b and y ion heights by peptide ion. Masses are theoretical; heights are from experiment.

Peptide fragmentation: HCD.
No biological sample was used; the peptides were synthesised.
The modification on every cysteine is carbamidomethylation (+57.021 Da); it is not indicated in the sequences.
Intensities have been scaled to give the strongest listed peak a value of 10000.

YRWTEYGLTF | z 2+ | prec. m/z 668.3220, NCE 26
166.0863;3501 y1
267.1339;10000 y2
320.1717;400 b2
380.2180;200 y3
437.2395;100 y4
478.7167;900 b7(2+)
506.2510;200 b3
535.2587;1400 b8(2+)
585.7825;5000 b9(2+)
600.3028;400 y5
607.2987;500 b4
736.3413;1500 b5
899.4046;1600 b6
956.4261;3000 b7
1069.5101;8501 b8
1170.5579;2000 b9

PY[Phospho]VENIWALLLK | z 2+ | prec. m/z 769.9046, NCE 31
147.1128;7417 y1
260.1969;8220 y2
341.0897;9189 b2
373.2809;2904 y3
440.1581;2258 b3
683.2437;2096 b5
743.4814;3709 y6
796.3277;10000 b6
1053.4441;6449 b8
1099.6510;2419 y9
1198.7194;2258 y10
1441.7490;2258 y11

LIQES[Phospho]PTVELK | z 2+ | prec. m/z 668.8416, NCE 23
147.1128;700 y1
227.1754;2600 b2
260.1969;1100 y2
355.2340;2000 b3
389.2395;2000 y3
484.2766;900 b4
488.3079;300 y4
555.7576;10000 y9(2+)
612.2996;1500 y10(2+)
651.2750;100 b5
686.4083;1700 y6
853.4067;1400 y7
948.4438;400 b8
982.4493;2300 y8
1077.4863;500 b9
1110.5078;1200 y9
1190.5704;400 b10
1223.5919;200 y10

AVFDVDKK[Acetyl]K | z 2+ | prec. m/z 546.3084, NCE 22
147.1128;500 y1
171.1128;1899 b2
317.2183;400 y2
318.1812;500 b3
387.7214;300 y6(2+)
433.2082;700 b4
445.3133;1100 y3
461.2556;10000 y7(2+)
510.7899;1100 y8(2+)
532.2766;400 b5
560.3402;1200 y4
647.3035;600 b6
659.4086;1000 y5
774.4356;1600 y6
921.5040;3101 y7
945.5040;500 b8

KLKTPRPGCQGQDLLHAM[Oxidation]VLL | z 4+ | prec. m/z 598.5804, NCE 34
132.1019;3401 y1
242.1863;700 b2
245.1860;800 y2
370.2813;300 b3
408.5608;300 b11(3+)
451.2469;100 b12(3+)
471.3289;100 b4
489.5893;300 b13(3+)
519.7975;200 b9(2+)
583.8268;300 b10(2+)
610.6650;2500 b16(3+)
612.3375;300 b11(2+)
634.3440;3999 b17(3+)
640.9976;100 y17(3+)
676.3668;200 b12(2+)
677.3634;500 y12(2+)
683.3558;10000 b18(3+)
716.3786;2600 b19(3+)
717.3785;100 y19(3+)
733.8802;800 b13(2+)
754.0733;200 b20(3+)
757.3787;100 y13(2+)
790.4223;600 b14(2+)
846.9644;1801 b15(2+)
915.4938;500 b16(2+)
951.0123;200 b17(2+)
960.9927;300 y17(2+)

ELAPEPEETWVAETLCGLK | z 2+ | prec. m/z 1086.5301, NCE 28
147.1128;200 y1
243.1339;800 b2
314.1711;700 b3
317.2183;300 y3
477.2490;400 y4
540.2664;600 b5
590.3331;200 y5
691.3807;600 y6
766.3618;100 b7
816.9005;5801 y14(2+)
820.4233;700 y7
881.4218;200 y15(2+)
891.4604;2000 y8
895.4044;200 b8
929.9482;10000 y16(2+)
965.4667;3401 y17(2+)
990.5289;1500 y9
1176.6082;1000 y10
1277.6559;900 y11
1406.6985;500 y12
1632.7938;1700 y14
1858.8892;200 y16

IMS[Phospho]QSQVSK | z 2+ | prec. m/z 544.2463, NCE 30
147.1128;2300 y1
234.1448;5000 y2
245.1318;3301 b2
333.2133;1300 y3
461.2718;900 y4
487.7043;2600 y8(2+)
548.3038;3701 y5
676.3624;2000 y6
843.3608;10000 y7
974.4012;2900 y8

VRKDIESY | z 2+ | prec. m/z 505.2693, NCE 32
182.0812;8398 y1
250.1530;400 b4(2+)
256.1768;600 b2
269.1132;7798 y2
306.6950;700 b5(2+)
371.2163;1300 b6(2+)
384.2718;500 b3
398.1558;100 y3
414.7323;3201 b7(2+)
499.2987;5801 b4
612.3828;2900 b5
741.4254;10000 b6
754.3618;200 y6
828.4574;2400 b7